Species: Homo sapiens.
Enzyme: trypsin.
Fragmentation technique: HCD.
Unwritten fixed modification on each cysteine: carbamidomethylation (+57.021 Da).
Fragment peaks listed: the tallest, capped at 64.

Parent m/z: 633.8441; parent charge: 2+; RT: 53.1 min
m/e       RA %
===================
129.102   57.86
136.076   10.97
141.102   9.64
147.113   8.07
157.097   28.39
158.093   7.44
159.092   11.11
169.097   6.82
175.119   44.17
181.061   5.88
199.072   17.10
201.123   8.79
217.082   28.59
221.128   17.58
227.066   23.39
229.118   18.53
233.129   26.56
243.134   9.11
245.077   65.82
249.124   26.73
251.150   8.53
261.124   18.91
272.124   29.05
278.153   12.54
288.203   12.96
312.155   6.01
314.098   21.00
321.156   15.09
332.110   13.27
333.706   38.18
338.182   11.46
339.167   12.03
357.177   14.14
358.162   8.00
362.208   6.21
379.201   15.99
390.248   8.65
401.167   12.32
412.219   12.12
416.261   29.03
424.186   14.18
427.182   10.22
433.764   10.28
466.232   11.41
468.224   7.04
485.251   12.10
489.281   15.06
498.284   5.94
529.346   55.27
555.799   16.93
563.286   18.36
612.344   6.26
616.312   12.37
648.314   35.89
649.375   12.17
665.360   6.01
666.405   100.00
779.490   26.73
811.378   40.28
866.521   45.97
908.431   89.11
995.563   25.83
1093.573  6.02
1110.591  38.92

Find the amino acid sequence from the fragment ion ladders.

For precursor m/z 633.8441 and charge 2+: neutral mass 1265.674 Da.

Reading from the C-terminal end, the y series starts at water plus a proton (19.018):
y1 175.119: +156.101 = R
y2 288.203: +113.084 = L/I
y3 416.261: +128.058 = Q
y4 529.346: +113.085 = L/I
y5 666.405: +137.059 = H
y6 779.490: +113.085 = L/I
y7 866.521: +87.031 = S
y8 995.563: +129.042 = E
y9 1110.591: +115.028 = D
What is left from the last y ion to MH+: 156.09 = a mass that would fit R, or G + V

The b series is read from the N-terminus and starts from a proton (1.007):
b 157.097: +156.090 = a mass that would fit R, or G + V
b 272.124: +115.027 = D
b 401.167: +129.043 = E

Sequence with mass gaps: <gap 156.090>DESLHLQLR. Mass does not tell L from I, so L stands for either.

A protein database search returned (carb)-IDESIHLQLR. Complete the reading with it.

(carb)-I accounts for the 156.090 gap (calc. 156.090).
Whole peptide: calculated 1265.673 Da, measured 1265.674.

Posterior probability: 0.99
What each peak is: 129.102: a1, 157.097: b1, 158.093: y1-17, 175.119: y1, 199.072: internal ES-18, 201.123: internal SI, 217.082: internal ES, 227.066: internal DE-18, 245.077: internal DE, 251.150: internal IH, 272.124: b2, 288.203: y2, 314.098: internal DES-18, 332.110: internal DES, 333.706: y5(2+), 338.182: internal SIH, 390.248: y6(2+), 401.167: b3, 416.261: y3, 433.764: y7(2+), 489.281: y8-18(2+), 498.284: y8(2+), 529.346: y4, 555.799: y9(2+), 649.375: y5-17, 666.405: y5, 779.490: y6, 866.521: y7, 995.563: y8, 1093.573: y9-17, 1110.591: y9